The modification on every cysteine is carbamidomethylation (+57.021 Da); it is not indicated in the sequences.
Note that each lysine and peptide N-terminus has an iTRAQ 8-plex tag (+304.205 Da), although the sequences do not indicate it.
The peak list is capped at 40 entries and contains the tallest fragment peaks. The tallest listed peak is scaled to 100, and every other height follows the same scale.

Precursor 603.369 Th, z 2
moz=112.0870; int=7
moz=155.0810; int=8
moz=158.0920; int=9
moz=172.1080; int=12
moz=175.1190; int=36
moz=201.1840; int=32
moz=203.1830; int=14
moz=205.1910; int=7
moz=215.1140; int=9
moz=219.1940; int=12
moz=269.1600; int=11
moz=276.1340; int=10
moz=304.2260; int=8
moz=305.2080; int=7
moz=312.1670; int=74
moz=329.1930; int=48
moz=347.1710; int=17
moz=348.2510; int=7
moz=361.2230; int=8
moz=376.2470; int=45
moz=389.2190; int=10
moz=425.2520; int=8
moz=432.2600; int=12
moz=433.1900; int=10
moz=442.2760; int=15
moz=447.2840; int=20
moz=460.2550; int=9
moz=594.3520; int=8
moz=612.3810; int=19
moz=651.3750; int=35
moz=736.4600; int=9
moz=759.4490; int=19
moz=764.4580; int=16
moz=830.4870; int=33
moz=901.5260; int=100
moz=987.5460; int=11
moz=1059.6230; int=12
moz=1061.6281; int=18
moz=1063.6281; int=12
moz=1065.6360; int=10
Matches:
- AAFGLLPGR (firm)
Mods: only the fixed ones; Formula: C49[13C]7H92N15[15N]O13; Intensity explained: 58%; Cleavages seen: 7 of 8; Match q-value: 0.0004; Source protein: thioredoxin-dependent peroxiredoxin (PTTT1_LOCUS19093, A0A8J9S3Y2); Protein positions: 137-145; Stretches of unproven order: P7-G8
Fragment matches: 175.1190: y1 +R, 329.1930: y3 +PG, 442.2760: y4 +L, 612.3810: y6 +GL, 759.4490: y7 +F, 830.4870: y8 +A, 376.2470: b1 +A, 447.2840: b2 +A, 594.3520: b3 +F, 651.3750: b4 +G, 764.4580: b5 +L, 158.0920: y1-NH3, 215.1140: y2-NH3, 312.1670: y3-NH3, 425.2520: y4-NH3, 348.2510: a1, 736.4600: a5, 155.0810: internal-PG, 276.1340: internal-AFG, 389.2190: internal-AFGL, 112.0870: immonium R-NH3

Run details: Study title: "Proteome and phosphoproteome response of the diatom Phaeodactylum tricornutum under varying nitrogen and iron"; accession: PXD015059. The sample under study is from Phaeodactylum tricornutum. The protease used was trypsin. Measured on LTQ Orbitrap Velos.